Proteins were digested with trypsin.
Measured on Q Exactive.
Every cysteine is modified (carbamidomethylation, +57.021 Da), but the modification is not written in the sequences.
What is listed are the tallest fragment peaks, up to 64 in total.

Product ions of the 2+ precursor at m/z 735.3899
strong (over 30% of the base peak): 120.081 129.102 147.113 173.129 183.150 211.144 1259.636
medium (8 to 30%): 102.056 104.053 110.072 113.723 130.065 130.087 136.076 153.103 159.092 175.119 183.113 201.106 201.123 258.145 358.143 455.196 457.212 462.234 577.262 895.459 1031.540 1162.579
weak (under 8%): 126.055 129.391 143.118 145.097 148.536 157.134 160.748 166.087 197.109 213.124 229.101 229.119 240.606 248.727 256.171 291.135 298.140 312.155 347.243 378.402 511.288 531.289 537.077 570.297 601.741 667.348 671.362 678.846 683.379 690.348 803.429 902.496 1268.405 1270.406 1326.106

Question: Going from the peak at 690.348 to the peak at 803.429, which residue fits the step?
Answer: They sit 113.081 apart, and that matches leucine or isoleucine (L/I) (residue mass 113.084).

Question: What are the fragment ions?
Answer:
m/z 147.113: y1
m/z 462.234: y3
m/z 577.262: y4
m/z 690.348: y5
m/z 803.429: y6
m/z 902.496: y7
m/z 1031.540: y8
m/z 1162.579: y9
m/z 1259.636: y10
m/z 678.846: y11^2+
m/z 211.144: b2
m/z 667.348: b6
m/z 129.102: y1-H2O
m/z 130.087: y1-NH3
m/z 258.145: y2-H2O
m/z 183.150: a2
m/z 201.106: int. PM-CO
m/z 201.123: int. EV-CO
m/z 229.101: int. PM
m/z 229.119: int. EV
m/z 358.143: int. PME
m/z 455.196: int. PPME
m/z 457.212: int. PMEV
m/z 570.297: int. PMEVI
m/z 683.379: int. PMEVII
m/z 102.056: imm E
m/z 104.053: imm M
m/z 159.092: imm W

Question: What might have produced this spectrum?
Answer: LPPMEVIIDWEK (0.99)

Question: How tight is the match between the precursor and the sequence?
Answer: The error is +1.1 ppm relative to the theoretical m/z of 735.3891.

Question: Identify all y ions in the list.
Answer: y1, y3, y4, y5, y6, y7, y8, y9, y10 and y11.

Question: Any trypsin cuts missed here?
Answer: None.